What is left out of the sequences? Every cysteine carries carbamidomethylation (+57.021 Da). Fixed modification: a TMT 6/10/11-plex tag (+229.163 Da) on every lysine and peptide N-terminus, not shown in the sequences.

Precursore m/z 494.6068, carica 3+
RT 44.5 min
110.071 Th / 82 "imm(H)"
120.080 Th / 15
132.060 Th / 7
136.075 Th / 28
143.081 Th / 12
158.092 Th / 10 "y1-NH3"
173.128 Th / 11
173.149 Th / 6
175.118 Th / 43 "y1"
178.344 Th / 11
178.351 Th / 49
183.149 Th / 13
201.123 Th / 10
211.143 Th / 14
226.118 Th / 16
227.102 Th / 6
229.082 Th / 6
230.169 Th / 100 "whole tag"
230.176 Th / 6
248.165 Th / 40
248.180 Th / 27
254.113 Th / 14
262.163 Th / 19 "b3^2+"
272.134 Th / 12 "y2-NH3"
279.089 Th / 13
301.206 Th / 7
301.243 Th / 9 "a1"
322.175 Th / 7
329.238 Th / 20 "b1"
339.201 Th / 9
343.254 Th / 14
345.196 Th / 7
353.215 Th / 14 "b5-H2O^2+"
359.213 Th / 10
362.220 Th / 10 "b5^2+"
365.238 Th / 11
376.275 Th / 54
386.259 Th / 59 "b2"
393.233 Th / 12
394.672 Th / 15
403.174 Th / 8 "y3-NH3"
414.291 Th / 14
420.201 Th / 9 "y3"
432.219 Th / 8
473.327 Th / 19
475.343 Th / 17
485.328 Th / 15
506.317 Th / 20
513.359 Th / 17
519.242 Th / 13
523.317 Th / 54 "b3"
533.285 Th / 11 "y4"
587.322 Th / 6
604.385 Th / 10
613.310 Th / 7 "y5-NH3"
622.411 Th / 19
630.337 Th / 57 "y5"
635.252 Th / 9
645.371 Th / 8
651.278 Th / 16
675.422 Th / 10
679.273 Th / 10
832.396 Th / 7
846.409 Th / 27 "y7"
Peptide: VGHLSEPLMNR
Reliability: 99%
Precursor error: -2.5 ppm
Cleavages seen: 9 of 10
Species: Homo sapiens

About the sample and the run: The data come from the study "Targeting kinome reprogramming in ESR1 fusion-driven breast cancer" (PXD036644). Organisms in this study: Homo sapiens and Mus musculus. Experimental condition: material: patient-derived xenograft tumor; clinical group: ER-positive breast cancer; fraction: 04. Peptides were produced with trypsin as the protease. How were the spectra acquired? On LTQ Orbitrap, using HCD.